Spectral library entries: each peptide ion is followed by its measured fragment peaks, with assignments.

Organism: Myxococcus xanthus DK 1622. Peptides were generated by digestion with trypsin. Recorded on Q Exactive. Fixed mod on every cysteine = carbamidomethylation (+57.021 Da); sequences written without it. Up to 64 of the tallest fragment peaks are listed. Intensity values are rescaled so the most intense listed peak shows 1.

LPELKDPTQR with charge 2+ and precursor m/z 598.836
m/z 84.045: 0.016 E-H2O immonium; m/z 84.082: 0.036 K-NH3 immonium; m/z 86.097: 0.229 L/I immonium; m/z 102.055: 0.041 E immonium; m/z 110.072: 0.182; m/z 120.081: 0.033
m/z 129.102: 0.182; m/z 136.076: 0.033; m/z 138.066: 0.034; m/z 143.118: 0.068; m/z 171.149: 0.121; m/z 175.119: 0.158 y1
m/z 183.149: 0.195 a2; m/z 199.108: 0.085 internal PT; m/z 199.144: 0.047; m/z 209.140: 0.201; m/z 211.144: 0.156 b2; m/z 215.140: 0.018 internal EL-CO
m/z 227.103: 0.349 internal PE; m/z 237.135: 0.192; m/z 242.187: 0.075 internal LK; m/z 243.135: 0.016 internal EL; m/z 256.166: 0.045; m/z 322.177: 0.085 b3-H2O
m/z 325.188: 0.017; m/z 340.187: 0.396 b3; m/z 342.129: 0.019; m/z 357.214: 0.038 internal LKD; m/z 425.276: 0.065 a4; m/z 429.245: 0.119 y7++
m/z 453.271: 0.068 b4; m/z 483.270: 0.034 y4-H2O; m/z 484.253: 0.018 y4-NH3; m/z 484.761: 0.103 y8-H2O++; m/z 493.766: 0.065 y8++; m/z 501.278: 1.000 y4
m/z 524.280: 0.034; m/z 531.328: 0.046; m/z 542.293: 0.904 y9++; m/z 563.260: 0.039; m/z 565.301: 0.051; m/z 581.354: 0.041
m/z 583.305: 0.106 internal PELKD; m/z 589.831: 0.118 prec-H2O++; m/z 590.321: 0.067 prec-NH3++; m/z 616.305: 0.238 y5; m/z 646.344: 0.029; m/z 662.323: 0.016
m/z 678.382: 0.052 b6-H2O; m/z 696.394: 0.121 b6; m/z 744.400: 0.256 y6; m/z 761.383: 0.067; m/z 841.345: 0.044; m/z 857.484: 0.254 y7
m/z 860.450: 0.020; m/z 933.447: 0.050; m/z 956.451: 0.018; m/z 960.507: 0.046; m/z 961.496: 0.178; m/z 968.514: 0.016 y8-H2O
m/z 986.525: 0.198 y8; m/z 997.443: 0.053; m/z 1060.569: 0.033; m/z 1083.579: 0.065 y9
Certainty: very high, 99%

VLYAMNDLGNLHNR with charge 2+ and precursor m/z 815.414
m/z 120.081: 0.135; m/z 129.103: 0.114; m/z 136.076: 0.333 Y immonium; m/z 147.113: 0.033; m/z 157.134: 0.033; m/z 171.113: 0.033
m/z 175.119: 0.205 y1; m/z 185.165: 0.302 a2; m/z 205.097: 0.146; m/z 207.113: 0.062; m/z 213.160: 0.298 b2; m/z 235.108: 0.092
m/z 240.134: 0.048; m/z 246.156: 0.065; m/z 253.093: 0.058; m/z 260.197: 0.061; m/z 272.136: 0.029 y2-NH3; m/z 274.103: 0.051
m/z 276.134: 0.063; m/z 289.162: 0.323 y2; m/z 303.178: 0.061; m/z 330.166: 0.057; m/z 331.201: 0.033; m/z 348.193: 0.064 internal LYA
m/z 373.281: 0.053; m/z 376.222: 0.137 b3; m/z 391.162: 0.069; m/z 402.161: 0.031; m/z 426.220: 0.107 y3; m/z 443.253: 0.094
m/z 447.260: 0.065 b4; m/z 539.302: 0.060 y4; m/z 541.349: 0.106; m/z 556.333: 0.089; m/z 587.415: 0.031; m/z 619.287: 0.055 y11-NH3++
m/z 627.805: 0.030 y11++; m/z 675.793: 0.129; m/z 679.306: 0.153; m/z 709.340: 0.103 y12++; m/z 710.370: 0.226 y6; m/z 724.318: 1.000
m/z 739.446: 0.683; m/z 757.406: 0.107; m/z 806.430: 0.047 y7-NH3; m/z 823.451: 0.186 y7; m/z 849.386: 0.030; m/z 854.476: 0.129
m/z 938.486: 0.099 y8; m/z 969.500: 0.289; m/z 1035.471: 0.084; m/z 1052.523: 0.245 y9; m/z 1082.585: 0.213; m/z 1153.616: 0.118
m/z 1159.476: 0.074; m/z 1166.510: 0.058; m/z 1183.566: 0.207 y10; m/z 1204.633: 0.079; m/z 1240.646: 0.095; m/z 1253.533: 0.059
m/z 1254.602: 0.185 y11; m/z 1350.573: 0.110; m/z 1417.664: 0.137 y12; m/z 1447.629: 0.056
Certainty: very high, 99%

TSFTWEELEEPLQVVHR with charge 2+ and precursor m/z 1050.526
m/z 159.091: 0.150 W immonium; m/z 175.119: 0.367 y1; m/z 185.129: 0.078; m/z 189.087: 0.072 b2; m/z 213.087: 0.033; m/z 249.124: 0.071 internal FT
m/z 254.150: 0.142; m/z 259.092: 0.031 internal EE; m/z 260.139: 0.082 internal TW-CO; m/z 263.141: 0.156; m/z 288.136: 0.126 internal TW; m/z 304.162: 0.069
m/z 312.177: 0.304 y2; m/z 316.129: 0.109 internal WE; m/z 318.145: 0.275 b3-H2O; m/z 334.178: 0.079; m/z 336.155: 0.115 b3; m/z 352.189: 0.182
m/z 365.452: 0.037; m/z 367.233: 0.036; m/z 374.172: 0.032; m/z 411.246: 0.320 y3; m/z 417.177: 0.068 internal TWE; m/z 419.191: 0.221 b4-H2O
m/z 437.203: 0.211 b4; m/z 445.172: 0.082 internal WEE; m/z 450.272: 0.067; m/z 510.316: 0.174 y4; m/z 546.225: 0.092; m/z 587.260: 0.082
m/z 595.287: 0.041 a5; m/z 605.275: 0.158 b5-H2O; m/z 606.271: 0.031; m/z 623.279: 0.036 b5; m/z 638.375: 0.119 y5; m/z 716.303: 0.068
m/z 734.314: 0.068 b6-H2O; m/z 845.347: 0.032; m/z 848.511: 1.000 y7; m/z 863.357: 0.120 b7-H2O; m/z 881.370: 0.072 b7; m/z 902.422: 0.167
m/z 959.547: 0.032 y8-H2O; m/z 976.439: 0.032 b8-H2O; m/z 977.556: 0.492 y8; m/z 1041.514: 0.031 prec-H2O++; m/z 1088.564: 0.079; m/z 1105.492: 0.071 b9-H2O
m/z 1106.600: 0.601 y9; m/z 1108.624: 0.053; m/z 1130.581: 0.038; m/z 1219.675: 0.475 y10; m/z 1330.701: 0.077 y11-H2O; m/z 1348.718: 0.398 y11
m/z 1371.696: 0.037; m/z 1401.156: 0.068; m/z 1459.753: 0.067 y12-H2O; m/z 1477.760: 0.443 y12; m/z 1633.790: 0.031; m/z 1663.850: 0.196 y13
m/z 1665.861: 0.038; m/z 1734.867: 0.033; m/z 1764.880: 0.040 y14; m/z 1803.851: 0.082
Certainty: very high, 99%